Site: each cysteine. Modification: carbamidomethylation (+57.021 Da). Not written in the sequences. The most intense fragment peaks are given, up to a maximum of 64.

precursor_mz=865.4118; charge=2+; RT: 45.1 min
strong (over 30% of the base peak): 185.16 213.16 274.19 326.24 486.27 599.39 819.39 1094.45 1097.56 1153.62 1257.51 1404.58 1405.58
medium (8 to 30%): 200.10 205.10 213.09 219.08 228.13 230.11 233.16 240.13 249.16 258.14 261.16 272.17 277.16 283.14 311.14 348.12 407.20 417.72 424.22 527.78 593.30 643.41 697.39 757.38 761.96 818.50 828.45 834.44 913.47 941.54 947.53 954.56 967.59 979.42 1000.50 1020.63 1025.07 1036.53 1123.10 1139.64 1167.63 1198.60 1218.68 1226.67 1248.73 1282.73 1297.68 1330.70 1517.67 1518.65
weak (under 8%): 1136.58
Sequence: LVLFYDCPESVMEK - 99%
Elemental formula: C78H120N16O24S2
Monoisotopic mass: 1728.8103 Da
Matched intensity: 34%
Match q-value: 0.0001
Protein: Uridylate kinase (CTHT_0054350, G0SBP9)
Precursor neutral mass: 1728.809 Da
Assigned peaks:
213.16,b2
185.16,a2
1094.45,y9
819.39,y7
1257.51,y10
1405.58,y11 M+1
326.24,b3
1404.58,y11
979.42,y8
593.30,y5
407.20,y3
424.22,int. LFY
1517.67,y12
258.14,y2-H2O

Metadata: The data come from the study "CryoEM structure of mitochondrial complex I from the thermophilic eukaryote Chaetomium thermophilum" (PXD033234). The sample was taken from Thermochaetoides thermophila. Conditions of this sample: material: purified mitochondrial complex I. Enzymatic digestion was performed using trypsin. Mass spectrometer: Orbitrap Fusion Lumos. Fragmentation method: HCD.